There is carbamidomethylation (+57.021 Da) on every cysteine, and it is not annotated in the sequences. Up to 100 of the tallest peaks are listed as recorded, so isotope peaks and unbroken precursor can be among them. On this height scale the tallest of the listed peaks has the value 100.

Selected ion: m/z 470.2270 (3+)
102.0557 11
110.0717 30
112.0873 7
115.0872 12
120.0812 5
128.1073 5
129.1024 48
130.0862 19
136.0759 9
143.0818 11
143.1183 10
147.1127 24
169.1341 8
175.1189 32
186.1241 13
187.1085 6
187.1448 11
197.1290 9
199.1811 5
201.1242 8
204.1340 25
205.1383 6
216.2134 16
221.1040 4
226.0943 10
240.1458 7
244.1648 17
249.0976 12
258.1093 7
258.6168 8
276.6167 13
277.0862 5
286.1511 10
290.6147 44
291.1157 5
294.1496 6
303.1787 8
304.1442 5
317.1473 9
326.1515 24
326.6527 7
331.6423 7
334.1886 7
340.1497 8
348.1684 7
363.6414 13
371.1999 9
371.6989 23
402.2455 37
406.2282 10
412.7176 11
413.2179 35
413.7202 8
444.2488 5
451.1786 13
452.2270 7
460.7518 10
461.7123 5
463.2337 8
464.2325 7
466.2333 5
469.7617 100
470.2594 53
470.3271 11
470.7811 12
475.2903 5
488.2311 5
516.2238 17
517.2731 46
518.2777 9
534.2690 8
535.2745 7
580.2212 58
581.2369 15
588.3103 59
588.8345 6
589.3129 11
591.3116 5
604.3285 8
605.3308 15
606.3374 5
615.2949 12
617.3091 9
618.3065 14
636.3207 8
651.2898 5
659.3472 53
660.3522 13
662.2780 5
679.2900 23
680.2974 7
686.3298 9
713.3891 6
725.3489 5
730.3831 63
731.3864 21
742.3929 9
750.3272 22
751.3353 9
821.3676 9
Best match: RM(ox)M(ox)EVAAADVQR
Match confidence: confident, 99%
Modified residues: oxidation on M2 and oxidation on M3
Theoretical neutral mass: 1407.6599 Da
Share of listed intensity explained: 43%
Bonds covered: 10 of 11
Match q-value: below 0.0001
Order taken from the database: R1-M2
Peak annotations:
  102.06 Imm-E
  112.09 Imm-R-17
  175.12 y1
  226.09 b3^2
  240.15 b2-64
  258.11 internal AAD
  286.15 y2-17
  290.61 b4^2
  291.12 b4^2+i
  303.18 y2
  304.14 b2
  340.15 b5^2
  402.25 y3
  406.23 y8-18^2
  451.18 b3
  516.22 b4-64
  517.27 y4
  518.28 y4+i
  580.22 b4
  588.31 y5
  589.31 y5+i
  615.29 b5-64
  659.35 y6
  660.35 y6+i
  679.29 b5
  680.30 b5+i
  686.33 b6-64
  730.38 y7
  731.39 y7+i
  750.33 b6
  751.34 b6+i
  821.37 b7

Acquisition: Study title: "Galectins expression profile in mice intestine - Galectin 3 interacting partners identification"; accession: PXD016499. organism=Mus musculus. Conditions of this sample: strain: C57BL/6; material: jejunum enterocytes. Digestion enzyme: trypsin. Ions fragmented via HCD.